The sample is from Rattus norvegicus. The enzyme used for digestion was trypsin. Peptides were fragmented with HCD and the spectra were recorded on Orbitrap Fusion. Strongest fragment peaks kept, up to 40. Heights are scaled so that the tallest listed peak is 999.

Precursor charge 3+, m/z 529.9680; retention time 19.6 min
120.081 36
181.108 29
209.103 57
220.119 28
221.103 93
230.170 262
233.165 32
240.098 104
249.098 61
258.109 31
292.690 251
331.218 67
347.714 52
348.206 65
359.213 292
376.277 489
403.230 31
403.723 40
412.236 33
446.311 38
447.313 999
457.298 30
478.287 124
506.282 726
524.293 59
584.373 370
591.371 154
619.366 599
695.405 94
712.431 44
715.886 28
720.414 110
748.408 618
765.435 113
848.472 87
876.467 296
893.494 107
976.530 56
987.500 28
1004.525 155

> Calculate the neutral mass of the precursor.
(m/z − 1.00728) × 3 = 1586.882 Da.

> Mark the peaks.
  376.277 y1 +K[TMT6plex]
  447.313 y2 +A
  584.373 y3 +H
  292.690 y3++
  712.431 y4 +Q
  359.213 b1 +[TMT6plex]-E
  506.282 b2 +F
  619.366 b3 +I
  748.408 b4 +E
  876.467 b5 +Q
  1004.525 b6 +Q
  695.405 y4-NH3
  348.206 y4-NH3++
  412.236 y5-NH3++
  987.500 b6-NH3
  331.218 a1
  478.287 a2
  591.371 a3
  720.414 a4
  848.472 a5
  976.530 a6
  524.293 precursor-NH3+++
  181.108 internal-HA-CO
  209.103 internal-HA
  240.098 internal-EQ-H2O
  258.109 internal-EQ
  120.081 F immonium
  230.170 cleaved tag

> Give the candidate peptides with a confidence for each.
#1 [TMT6plex]-EFIEQQHAK[TMT6plex] (99%)

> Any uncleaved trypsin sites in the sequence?
No missed sites.